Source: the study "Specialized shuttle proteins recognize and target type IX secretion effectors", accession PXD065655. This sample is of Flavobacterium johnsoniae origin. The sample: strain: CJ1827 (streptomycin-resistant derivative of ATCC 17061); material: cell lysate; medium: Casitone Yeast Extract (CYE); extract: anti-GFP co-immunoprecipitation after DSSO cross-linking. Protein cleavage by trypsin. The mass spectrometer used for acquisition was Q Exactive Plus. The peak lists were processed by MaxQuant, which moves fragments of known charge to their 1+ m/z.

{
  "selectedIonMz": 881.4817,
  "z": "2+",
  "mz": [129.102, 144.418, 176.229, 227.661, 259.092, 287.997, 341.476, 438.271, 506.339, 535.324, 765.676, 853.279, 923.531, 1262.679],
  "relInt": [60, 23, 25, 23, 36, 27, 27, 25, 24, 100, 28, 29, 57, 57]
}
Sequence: EEIKPNQPPPPPPPPK (confidence 90%)
Precursor error: +1.5 ppm; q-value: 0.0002
Fragment assignments: y4 (438.271), y5 (535.324), y9 (923.531), y12 (1262.679), b2 (259.092), y1-H2O (129.102)